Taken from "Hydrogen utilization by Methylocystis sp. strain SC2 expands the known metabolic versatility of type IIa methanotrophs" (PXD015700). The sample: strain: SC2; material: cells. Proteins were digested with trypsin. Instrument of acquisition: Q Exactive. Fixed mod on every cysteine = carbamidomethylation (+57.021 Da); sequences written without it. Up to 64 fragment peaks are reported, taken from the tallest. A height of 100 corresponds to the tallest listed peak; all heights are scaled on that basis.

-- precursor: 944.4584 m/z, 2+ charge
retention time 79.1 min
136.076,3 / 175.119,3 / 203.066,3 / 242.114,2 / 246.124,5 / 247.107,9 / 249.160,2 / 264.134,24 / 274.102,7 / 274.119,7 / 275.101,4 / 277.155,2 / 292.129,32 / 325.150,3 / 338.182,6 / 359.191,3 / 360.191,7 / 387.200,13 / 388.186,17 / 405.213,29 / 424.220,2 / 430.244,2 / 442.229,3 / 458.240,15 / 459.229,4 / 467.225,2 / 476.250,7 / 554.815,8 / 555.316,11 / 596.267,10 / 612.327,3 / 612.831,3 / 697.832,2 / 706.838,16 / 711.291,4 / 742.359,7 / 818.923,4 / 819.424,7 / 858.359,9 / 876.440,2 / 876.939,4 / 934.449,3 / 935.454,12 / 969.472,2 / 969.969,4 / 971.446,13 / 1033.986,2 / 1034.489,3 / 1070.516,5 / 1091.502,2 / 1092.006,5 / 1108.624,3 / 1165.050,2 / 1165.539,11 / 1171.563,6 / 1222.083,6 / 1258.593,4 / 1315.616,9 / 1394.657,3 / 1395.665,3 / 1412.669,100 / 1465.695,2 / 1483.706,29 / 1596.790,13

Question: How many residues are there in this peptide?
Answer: A total of 16 residues.

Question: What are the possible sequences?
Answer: QYIAPGSTVLFDEEYR (confident, 99%)

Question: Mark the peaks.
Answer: 175.119 is y1+ | 338.182 is y2+ | 467.225 is y3+ | 596.267 is y4+ | 711.291 is y5+ | 858.359 is y6+ | 971.446 is y7+ | 1070.516 is y8+ | 1171.563 is y9+ | 1258.593 is y10+ | 1315.616 is y11+ | 1412.669 is y12+ | 706.838 is y12++ | 1483.706 is y13+ | 742.359 is y13++ | 1596.790 is y14+ | 292.129 is b2+ | 405.213 is b3+ | 476.250 is b4+ | 1394.657 is y12-H2O+ | 697.832 is y12-H2O++ | 1465.695 is y13-H2O+ | 274.119 is b2-H2O+ | 275.101 is b2-NH3+ | 387.200 is b3-H2O+ | 388.186 is b3-NH3+ | 458.240 is b4-H2O+ | 264.134 is a2+ | 935.454 is precursor-H2O++ | 242.114 is int PGS | 249.160 is int YI-CO | 277.155 is int YI | 442.229 is int PGSTV | 555.316 is int PGSTVL | 136.076 is imm(Y) | 1395.665 is y12-H2O+ M+1

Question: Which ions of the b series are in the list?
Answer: b2, b3 and b4.

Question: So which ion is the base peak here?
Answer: m/z 1412.669: y12+, the last 12 residues (PGSTVLFDEEYR), charge 1+.

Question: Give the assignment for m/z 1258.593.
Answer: That peak, m/z 1258.593, is y10+: the last 10 residues (STVLFDEEYR), charge 1+.